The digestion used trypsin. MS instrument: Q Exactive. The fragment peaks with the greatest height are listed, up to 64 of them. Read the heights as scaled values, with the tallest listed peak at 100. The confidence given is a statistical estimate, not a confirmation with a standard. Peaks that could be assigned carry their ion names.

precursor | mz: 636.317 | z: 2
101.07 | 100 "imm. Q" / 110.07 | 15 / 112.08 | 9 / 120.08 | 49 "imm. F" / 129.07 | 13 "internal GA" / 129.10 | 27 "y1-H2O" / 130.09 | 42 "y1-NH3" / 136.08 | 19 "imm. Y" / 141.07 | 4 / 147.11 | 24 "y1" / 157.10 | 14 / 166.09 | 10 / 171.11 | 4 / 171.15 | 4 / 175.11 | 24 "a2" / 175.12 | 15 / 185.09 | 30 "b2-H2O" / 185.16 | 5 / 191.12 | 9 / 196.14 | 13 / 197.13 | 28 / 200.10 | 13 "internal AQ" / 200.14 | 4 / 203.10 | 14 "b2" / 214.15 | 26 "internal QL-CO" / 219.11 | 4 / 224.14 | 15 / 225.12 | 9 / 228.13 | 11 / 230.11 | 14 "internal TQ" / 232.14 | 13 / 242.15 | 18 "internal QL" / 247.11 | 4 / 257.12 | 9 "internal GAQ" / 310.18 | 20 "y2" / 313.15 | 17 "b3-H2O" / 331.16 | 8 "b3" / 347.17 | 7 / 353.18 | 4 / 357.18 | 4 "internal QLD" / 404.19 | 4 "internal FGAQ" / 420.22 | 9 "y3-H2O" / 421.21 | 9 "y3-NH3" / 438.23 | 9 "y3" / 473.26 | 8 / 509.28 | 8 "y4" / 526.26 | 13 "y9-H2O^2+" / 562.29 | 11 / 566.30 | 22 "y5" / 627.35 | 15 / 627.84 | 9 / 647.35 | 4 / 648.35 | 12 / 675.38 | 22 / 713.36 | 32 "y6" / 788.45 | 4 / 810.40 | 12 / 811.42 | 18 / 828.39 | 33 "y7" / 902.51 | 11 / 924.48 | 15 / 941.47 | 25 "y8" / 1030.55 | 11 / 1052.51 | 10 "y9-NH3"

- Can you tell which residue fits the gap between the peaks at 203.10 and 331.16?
  A difference of 128.06 is observed; it matches glutamine (Q), residue mass 128.06.

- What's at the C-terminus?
  K, lysine.

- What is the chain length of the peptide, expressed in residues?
  Length: 11 residues.

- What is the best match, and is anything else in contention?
  * TTQLDFGAQYK - very strong, 99%

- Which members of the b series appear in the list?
  b2 and b3.

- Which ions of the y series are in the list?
  y1, y2, y3, y4, y5, y6, y7 and y8.